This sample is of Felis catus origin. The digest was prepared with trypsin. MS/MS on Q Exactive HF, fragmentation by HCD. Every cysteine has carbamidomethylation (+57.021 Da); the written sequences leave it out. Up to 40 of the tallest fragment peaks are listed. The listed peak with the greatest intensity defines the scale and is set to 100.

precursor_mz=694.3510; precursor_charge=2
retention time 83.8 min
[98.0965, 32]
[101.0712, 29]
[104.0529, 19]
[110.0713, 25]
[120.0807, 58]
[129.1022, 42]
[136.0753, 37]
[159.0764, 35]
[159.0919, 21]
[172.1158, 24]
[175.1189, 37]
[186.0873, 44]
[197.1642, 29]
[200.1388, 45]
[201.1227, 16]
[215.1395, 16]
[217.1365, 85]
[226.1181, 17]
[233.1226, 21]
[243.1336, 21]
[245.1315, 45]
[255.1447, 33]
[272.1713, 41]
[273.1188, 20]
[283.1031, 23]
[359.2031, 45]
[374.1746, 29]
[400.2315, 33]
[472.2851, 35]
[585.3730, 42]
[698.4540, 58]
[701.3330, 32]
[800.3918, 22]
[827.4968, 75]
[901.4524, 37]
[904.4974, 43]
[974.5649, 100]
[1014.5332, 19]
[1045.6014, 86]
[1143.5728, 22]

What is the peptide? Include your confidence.
MLEITVWDQPR
P(correct): 0.99

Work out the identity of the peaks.
217.1365,a2
245.1315,b2
272.1713,y2
175.1189,y1
901.4524,y7
255.1447,y2-NH3
400.2315,y3
701.3330,y5
101.0712,Imm-Q
374.1746,b3
1143.5728,y9
159.0919,Imm-W
104.0529,Imm-M
1014.5332,y8
Probable second peptide in the scan: ASGQAFELILSPR, 2+, precursor 694.88. Ions: b2 159.0764, y3 359.2031, y4 472.2851, y5 585.3730, y6 698.4540, y7 827.4968, y8 974.5649, y9 1045.6014